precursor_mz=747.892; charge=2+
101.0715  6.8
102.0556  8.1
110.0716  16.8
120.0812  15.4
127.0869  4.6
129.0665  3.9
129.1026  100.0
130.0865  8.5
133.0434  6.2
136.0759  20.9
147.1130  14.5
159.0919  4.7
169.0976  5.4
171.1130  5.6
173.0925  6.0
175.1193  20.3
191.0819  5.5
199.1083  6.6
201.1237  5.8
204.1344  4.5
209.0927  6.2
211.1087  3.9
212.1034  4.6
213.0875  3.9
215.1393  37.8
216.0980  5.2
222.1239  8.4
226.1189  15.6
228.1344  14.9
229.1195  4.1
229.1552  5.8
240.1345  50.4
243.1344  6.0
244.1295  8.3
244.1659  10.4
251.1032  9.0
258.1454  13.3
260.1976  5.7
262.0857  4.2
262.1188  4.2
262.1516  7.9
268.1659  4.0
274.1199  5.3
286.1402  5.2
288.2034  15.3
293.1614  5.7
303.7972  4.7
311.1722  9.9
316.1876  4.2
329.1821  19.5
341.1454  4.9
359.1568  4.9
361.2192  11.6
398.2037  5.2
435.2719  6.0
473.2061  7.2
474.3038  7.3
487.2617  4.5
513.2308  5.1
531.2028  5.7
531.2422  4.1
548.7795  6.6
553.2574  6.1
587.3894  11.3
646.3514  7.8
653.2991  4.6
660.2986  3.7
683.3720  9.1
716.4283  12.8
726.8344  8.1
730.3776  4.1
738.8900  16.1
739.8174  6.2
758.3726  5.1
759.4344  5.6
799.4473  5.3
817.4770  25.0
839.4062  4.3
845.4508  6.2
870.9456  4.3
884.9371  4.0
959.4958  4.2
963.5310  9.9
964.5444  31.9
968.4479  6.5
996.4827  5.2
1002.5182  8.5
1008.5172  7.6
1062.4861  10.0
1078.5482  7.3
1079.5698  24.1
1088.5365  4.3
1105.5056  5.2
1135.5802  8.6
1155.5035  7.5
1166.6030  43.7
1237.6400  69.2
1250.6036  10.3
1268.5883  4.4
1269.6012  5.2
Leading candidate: EKASDFTELIVSR, 0.99
Molecular formula: C65H107N17O23
Matched intensity: 40%
Backbone bonds with an ion: 12 of 12
Protein: Reticulon-like protein (LOC116292711, A0A6P8HLT4)
Observed mass: 1493.769 Da
Residues whose order the peaks leave open: none
Matched peaks:
mz,ion
175.1193,y1
262.1516,y2
361.2192,y3
474.3038,y4
587.3894,y5
716.4283,y6
817.4770,y7
964.5444,y8
1079.5698,y9
1166.6030,y10
1237.6400,y11
683.3720,y12 2+
258.1454,b2
329.1821,b3
531.2422,b5
240.1345,b2-H2O
311.1722,b3-H2O
398.2037,b4-H2O
513.2308,b5-H2O
660.2986,b6-H2O
102.0556,a1
738.8900,precursor-H2O 2+
120.0812,imm F

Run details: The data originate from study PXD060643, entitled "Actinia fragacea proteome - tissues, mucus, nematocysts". Species of origin: Actinia fragacea. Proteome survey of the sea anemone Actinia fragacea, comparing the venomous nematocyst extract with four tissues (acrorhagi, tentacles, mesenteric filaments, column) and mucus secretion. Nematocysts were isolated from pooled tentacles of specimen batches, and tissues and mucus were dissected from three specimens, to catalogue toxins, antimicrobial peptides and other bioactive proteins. Conditions of this sample: extract: SDT buffer protein extract, trypsin digest. The digesting enzyme was trypsin. Fragmentation was carried out by HCD, with Q Exactive HF as the instrument.